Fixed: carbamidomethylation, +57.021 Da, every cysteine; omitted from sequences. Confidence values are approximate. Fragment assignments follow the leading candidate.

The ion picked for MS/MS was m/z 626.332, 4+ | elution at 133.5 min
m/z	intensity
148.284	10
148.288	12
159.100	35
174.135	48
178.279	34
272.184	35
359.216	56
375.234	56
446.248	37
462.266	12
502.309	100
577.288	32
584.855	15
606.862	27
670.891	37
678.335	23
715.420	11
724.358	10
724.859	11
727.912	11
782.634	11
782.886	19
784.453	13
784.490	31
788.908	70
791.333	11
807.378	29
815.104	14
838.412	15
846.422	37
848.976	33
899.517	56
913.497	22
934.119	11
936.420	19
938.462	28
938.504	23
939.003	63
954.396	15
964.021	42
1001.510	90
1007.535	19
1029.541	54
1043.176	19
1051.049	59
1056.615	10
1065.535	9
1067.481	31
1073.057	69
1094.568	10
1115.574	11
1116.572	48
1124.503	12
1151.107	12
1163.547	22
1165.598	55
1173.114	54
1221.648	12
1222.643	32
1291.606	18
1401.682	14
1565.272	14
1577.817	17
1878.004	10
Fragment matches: 375.234 [y3 +SLR], 462.266 [y4 +S], 159.100 [z1 +R], 272.184 [z2 +L], 359.216 [z3 +S], 446.248 [z4 +S], 577.288 [z5 +M], 678.335 [z6 +T], 807.378 [z7 +E], 936.420 [z8 +E], 1163.547 [z10 +NL], 1291.606 [z11 +Q], 724.358 [z12++ +R], 838.412 [z14++ +DL], 1001.510 [z17++ +NVL], 1065.535 [z18++ +Q], 1165.598 [z20++ +TV], 174.135 [c1 +R], 502.309 [c4 +TVQ], 715.420 [c6 +NV], 1056.615 [c9 +LDL], 606.862 [c10++ +R], 670.891 [c11++ +Q], 727.912 [c12++ +N], 784.453 [c13++ +L], 848.976 [c14++ +E], 913.497 [c15++ +E], 964.021 [c16++ +T], 1029.541 [c17++ +M], 1073.057 [c18++ +S], 1116.572 [c19++ +S], 1173.114 [c20++ +L], 724.859 [z12++ iso1]
Interpretation: RTVQNVLDLRQNLEETMSSLR - 99%
Elemental formula: C103H180N34O36S
Calculated monoisotopic mass: 2501.3020 Da
Source protein: Neuron navigator 1 (Nav1, Q8CH77)
Protein's organism: Mus musculus
Order not shown by the fragments: T2-V3, N5-V6, D8-L9

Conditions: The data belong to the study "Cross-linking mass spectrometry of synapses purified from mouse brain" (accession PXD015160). Sample from Mus musculus. Conditions of this sample: material: hippocampal synaptosomes; treatment: DSSO cross-linking. The protease here was trypsin. These are ETD spectra acquired on LTQ Orbitrap.